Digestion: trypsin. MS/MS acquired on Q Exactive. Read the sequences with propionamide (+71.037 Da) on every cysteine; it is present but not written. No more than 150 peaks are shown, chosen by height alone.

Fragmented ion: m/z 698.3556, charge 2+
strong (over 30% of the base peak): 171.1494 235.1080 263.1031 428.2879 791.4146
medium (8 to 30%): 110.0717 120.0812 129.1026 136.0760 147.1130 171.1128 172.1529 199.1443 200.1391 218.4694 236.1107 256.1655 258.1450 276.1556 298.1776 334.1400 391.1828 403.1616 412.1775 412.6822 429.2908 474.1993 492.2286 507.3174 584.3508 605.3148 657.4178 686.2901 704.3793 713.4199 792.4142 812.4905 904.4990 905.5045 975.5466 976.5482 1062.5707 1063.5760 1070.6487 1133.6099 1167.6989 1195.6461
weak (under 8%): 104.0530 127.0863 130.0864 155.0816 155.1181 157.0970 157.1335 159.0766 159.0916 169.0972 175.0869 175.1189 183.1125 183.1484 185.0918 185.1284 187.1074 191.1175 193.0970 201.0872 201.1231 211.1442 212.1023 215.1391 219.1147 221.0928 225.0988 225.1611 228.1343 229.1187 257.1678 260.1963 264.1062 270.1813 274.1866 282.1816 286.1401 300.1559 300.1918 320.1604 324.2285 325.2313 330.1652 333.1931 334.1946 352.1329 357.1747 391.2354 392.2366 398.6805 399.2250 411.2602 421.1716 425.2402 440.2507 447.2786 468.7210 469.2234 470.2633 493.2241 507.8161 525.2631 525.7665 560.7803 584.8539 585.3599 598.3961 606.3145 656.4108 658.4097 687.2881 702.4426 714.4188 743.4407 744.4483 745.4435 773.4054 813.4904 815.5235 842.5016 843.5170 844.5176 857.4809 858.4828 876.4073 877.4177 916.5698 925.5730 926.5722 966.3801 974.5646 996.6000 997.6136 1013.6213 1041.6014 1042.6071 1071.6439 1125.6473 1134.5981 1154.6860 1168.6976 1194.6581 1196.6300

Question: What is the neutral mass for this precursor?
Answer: Mass (neutral) 1394.697 Da, computed as (m/z − 1.00728) × 2.

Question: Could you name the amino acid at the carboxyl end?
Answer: Lysine, K.

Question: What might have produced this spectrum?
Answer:
#1 DFASAISVLTDEK, high

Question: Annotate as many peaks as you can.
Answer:
| m/z | ion |
|---|---|
| 235.1080 | a2 |
| 263.1031 | b2 |
| 791.4146 | y7 |
| 904.4990 | y8 |
| 492.2286 | y4 |
| 605.3148 | y5 |
| 403.1616 | b4-H2O |
| 1062.5707 | y10 |
| 120.0812 | imm F |
| 334.1400 | b3 |
| 1133.6099 | y11 |
| 147.1130 | y1 |
| 792.4142 | y7 iso1 |
| 129.1026 | y1-H2O |
| 474.1993 | b5-H2O |
| 905.5045 | y8 iso1 |
| 1063.5760 | y10 iso1 |
| 276.1556 | y2 |
| 704.3793 | y6 |
| 258.1450 | y2-H2O |
| 391.1828 | y3 |
| 236.1107 | a2 iso1 |
| 264.1062 | b2 iso1 |
| 130.0864 | y1-NH3 |
| 159.0766 | internal AS |
| 282.1816 | internal ISV-H2O |
| 183.1125 | internal IS-H2O |
| 421.1716 | b4 |
| 169.0972 | internal SV-H2O |
| 606.3145 | y5 iso1 |
| 185.1284 | internal AI |
| 201.1231 | internal IS |
| 157.1335 | internal AI-CO |
| 300.1918 | internal ISV |
| 215.1391 | internal LT |
| 219.1147 | internal FA |
| 187.1074 | internal SV |
| 191.1175 | internal FA-CO |
| 773.4054 | y7-H2O |
| 330.1652 | internal LTD |

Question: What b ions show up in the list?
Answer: b2, b3 and b4.

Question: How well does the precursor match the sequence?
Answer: The calculated m/z is 698.3537, so the error is +2.7 ppm.